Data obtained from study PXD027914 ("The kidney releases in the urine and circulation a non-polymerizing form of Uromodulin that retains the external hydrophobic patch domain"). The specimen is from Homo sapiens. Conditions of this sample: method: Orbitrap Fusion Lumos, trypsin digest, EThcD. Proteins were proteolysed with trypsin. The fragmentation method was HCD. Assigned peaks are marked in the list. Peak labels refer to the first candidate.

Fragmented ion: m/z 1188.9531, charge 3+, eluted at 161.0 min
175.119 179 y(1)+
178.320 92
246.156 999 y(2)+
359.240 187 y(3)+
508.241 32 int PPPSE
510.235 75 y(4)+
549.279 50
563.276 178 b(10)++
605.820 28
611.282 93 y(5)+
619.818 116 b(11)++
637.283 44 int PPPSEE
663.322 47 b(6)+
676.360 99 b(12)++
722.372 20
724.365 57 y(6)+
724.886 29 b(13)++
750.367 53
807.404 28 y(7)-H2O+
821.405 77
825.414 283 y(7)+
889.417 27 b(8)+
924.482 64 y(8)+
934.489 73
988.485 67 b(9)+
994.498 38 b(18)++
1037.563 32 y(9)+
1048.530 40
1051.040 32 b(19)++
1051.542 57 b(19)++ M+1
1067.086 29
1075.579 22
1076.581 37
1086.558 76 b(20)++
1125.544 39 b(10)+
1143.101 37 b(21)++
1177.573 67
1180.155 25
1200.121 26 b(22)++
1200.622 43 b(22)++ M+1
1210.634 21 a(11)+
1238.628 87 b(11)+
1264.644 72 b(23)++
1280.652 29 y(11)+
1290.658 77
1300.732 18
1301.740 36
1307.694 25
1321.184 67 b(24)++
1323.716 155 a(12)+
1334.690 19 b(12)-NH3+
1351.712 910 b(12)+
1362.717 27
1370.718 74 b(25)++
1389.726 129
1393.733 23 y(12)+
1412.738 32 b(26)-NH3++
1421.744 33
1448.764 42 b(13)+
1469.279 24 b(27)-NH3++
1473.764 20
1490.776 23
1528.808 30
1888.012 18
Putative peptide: SGNTFRPEVHLLPPPSEELALNELVTLTC[+47.9847]LAR
Confidence: 90%
Modified residues: trioxidation on C29; Precursor mass error: +2.3 ppm; Intensity explained: 81%; Backbone bonds with an ion: 21 of 31; Precursor neutral mass: 3563.837 Da